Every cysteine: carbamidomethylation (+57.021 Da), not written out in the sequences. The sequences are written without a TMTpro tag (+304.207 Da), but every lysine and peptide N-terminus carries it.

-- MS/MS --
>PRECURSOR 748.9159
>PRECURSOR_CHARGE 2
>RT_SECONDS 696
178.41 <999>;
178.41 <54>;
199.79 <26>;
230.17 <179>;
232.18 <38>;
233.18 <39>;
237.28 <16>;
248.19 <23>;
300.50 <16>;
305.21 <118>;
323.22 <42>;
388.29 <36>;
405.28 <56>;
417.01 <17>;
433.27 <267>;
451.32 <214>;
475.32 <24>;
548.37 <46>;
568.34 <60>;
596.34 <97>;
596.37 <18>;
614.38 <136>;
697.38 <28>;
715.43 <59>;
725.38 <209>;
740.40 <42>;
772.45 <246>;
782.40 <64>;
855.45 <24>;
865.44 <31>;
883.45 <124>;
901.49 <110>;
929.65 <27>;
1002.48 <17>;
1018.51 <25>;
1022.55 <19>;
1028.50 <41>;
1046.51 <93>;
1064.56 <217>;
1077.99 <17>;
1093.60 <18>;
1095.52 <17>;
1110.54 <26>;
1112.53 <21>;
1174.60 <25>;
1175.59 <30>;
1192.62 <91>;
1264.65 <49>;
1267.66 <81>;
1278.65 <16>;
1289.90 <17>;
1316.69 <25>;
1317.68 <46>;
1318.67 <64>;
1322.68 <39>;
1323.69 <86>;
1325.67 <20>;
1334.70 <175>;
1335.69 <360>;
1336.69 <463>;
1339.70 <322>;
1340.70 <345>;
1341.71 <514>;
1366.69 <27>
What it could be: {"QYEGTYK": 0.99}
Modifications: only the fixed ones | Taxon: Homo sapiens | Precursor neutral mass: 1495.817 Da
Fragment assignments:
y1: 451.32
y2: 614.38
y3: 715.43
y4: 772.45
y5: 901.49
y6: 1064.56
b1: 433.27
b2: 596.34
b3: 725.38
b4: 782.40
b5: 883.45
b6: 1046.51
b5-H2O: 865.44
b6-H2O: 1028.50
a1: 405.28
a2: 568.34
a3: 697.38
a5: 855.45
a6: 1018.51
prec-NH3++: 740.40
tag ion: 305.21

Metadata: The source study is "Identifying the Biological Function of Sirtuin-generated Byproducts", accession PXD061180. Sample origin: Homo sapiens. The sample: strain: HCT116; material: cell lysate; extract: soluble fraction after 48-58 °C heat gradient; multiplexed treatments: water control, O-acetyl-ADP-ribose, ADP-ribose, nicotinamide, NAD, AMP (1 mM each). The peptides result from digestion with trypsin. Mass spectrometer Orbitrap Fusion Lumos, fragmentation HCD.